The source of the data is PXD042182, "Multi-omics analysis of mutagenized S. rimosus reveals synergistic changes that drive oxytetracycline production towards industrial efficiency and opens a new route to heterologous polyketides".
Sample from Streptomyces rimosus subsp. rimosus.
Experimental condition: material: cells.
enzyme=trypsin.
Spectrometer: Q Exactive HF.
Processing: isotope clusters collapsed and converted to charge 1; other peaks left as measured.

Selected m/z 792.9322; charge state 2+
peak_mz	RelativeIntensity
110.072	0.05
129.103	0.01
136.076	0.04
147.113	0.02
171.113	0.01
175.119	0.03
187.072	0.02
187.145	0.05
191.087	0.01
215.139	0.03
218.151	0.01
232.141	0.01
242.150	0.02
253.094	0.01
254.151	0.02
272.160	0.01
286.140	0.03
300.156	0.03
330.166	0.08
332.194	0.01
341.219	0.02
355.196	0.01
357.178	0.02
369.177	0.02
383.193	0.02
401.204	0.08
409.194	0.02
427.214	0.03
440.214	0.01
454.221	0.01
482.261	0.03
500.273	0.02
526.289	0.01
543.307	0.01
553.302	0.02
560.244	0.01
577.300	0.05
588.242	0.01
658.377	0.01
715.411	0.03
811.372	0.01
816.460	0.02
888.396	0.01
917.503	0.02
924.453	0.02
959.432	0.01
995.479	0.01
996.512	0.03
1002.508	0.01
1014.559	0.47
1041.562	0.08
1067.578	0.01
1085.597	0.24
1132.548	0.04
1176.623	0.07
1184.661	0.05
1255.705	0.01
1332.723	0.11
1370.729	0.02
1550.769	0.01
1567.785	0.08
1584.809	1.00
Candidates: {"TLDAVAPTTGPTATIR": 0.99}
Elemental formula: C68H117N19O24
Error: -1.3 ppm
Explained intensity: 40%
Bond coverage: 9 of 15
Organism: Streptomyces rimosus
Peak labels:
175.119 y1
187.145 a2
215.139 b2
242.150 internal-AVA
286.140 internal-DAV
300.156 internal-LDA
330.166 b3
357.178 internal-DAVA
383.193 b4-H2O
401.204 b4
482.261 b5-H2O
500.273 b5
543.307 y11^2
553.302 b6-H2O
715.411 y7
816.460 y8
917.503 y9
1014.559 y10
1067.578 y11-H2O
1085.597 y11
1184.661 y12
1255.705 y13
1370.729 y14